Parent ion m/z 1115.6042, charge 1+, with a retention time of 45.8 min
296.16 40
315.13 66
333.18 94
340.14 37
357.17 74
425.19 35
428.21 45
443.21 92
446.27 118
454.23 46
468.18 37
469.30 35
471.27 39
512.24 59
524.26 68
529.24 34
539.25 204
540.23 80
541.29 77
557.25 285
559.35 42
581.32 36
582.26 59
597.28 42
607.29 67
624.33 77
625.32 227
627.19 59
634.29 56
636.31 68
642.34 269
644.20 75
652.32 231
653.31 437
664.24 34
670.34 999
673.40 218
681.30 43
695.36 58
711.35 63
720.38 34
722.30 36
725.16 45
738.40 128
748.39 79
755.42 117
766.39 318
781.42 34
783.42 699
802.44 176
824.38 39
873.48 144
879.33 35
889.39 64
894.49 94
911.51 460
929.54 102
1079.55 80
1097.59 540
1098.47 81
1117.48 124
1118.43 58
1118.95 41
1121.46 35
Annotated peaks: 670.34 is b6; 783.42 is b7; 1097.59 is precursor-H2O; 911.51 is b8; 653.31 is b6-NH3; 766.39 is b7-NH3; 557.25 is b5; 642.34 is a6; 652.32 is b6-H2O; 673.40 is y5; 539.25 is b5-H2O; 802.44 is y6; 873.48 is y7; 446.27 is y3; 755.42 is a7; 333.18 is y2; 894.49 is b8-NH3; 443.21 is b4; 540.23 is b5-NH3; 357.17 is int. ENI; 315.13 is int. AEN; 428.21 is int. LAEN; 559.35 is y4; 469.30 is int. NILK
Putative peptide: ELAENILKW
Posterior probability: 0.99
Modifications: none
Molecular formula: C52H82N12O15
Theoretical neutral mass: 1114.6023 Da
Error: -4.8 ppm
Intensity explained: 70%
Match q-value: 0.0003
From protein: HAUS augmin-like complex subunit 2 (HAUS2, Q9NVX0)
Organism: Homo sapiens
Observed mass: 1114.597 Da
Stretches of unproven order: E1-L2

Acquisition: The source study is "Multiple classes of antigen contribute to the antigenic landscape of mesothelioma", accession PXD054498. The sample under study is from Homo sapiens. Sample conditions: material: pleural effusion cells; clinical group: epithelioid malignant pleural mesothelioma; extract: HLA class I peptides (W6/32 immunoprecipitation). The workflow contained no protease digestion step. The experiment used Bruker Daltonics timsTOF series as its mass spectrometer.